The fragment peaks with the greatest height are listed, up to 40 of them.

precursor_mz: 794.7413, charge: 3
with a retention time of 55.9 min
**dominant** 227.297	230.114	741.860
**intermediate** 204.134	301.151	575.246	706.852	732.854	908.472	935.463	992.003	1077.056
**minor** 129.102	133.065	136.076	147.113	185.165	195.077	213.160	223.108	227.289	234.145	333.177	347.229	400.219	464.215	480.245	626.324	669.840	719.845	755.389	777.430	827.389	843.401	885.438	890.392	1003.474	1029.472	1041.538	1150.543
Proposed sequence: TQAVLTVQEPHDGTQPWFISK
Chance of being right: 90%
Runners-up: n/a
Modified residues: none
Monoisotopic mass: 2381.2016 Da
Error: +0.2 ppm
Intensity explained: 26%
Backbone bonds with an ion: 9 of 20
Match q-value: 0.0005
Residues the ladder does not order: T1-Q2, T6-E9, P10-Q15, P16-F18
Identified fragments:
129.102 → y1-H2O
147.113 → y1
230.114 → b2
234.145 → y2
301.151 → b3
347.229 → y3
400.219 → b4
706.852 → y12²⁺
777.430 → y6
935.463 → y16²⁺
992.003 → y17²⁺
1041.538 → y18²⁺
1077.056 → y19²⁺

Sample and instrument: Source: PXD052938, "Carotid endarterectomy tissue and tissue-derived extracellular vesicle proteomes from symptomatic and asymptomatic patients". Sample species: Homo sapiens. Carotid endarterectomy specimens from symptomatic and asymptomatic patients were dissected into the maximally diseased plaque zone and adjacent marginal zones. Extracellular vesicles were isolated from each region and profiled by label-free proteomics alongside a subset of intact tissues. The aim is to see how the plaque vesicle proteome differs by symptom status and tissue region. The protein sample was treated with trypsin for digestion. Mass spectrometer: Orbitrap Exploris 480. Fragmentation method: HCD.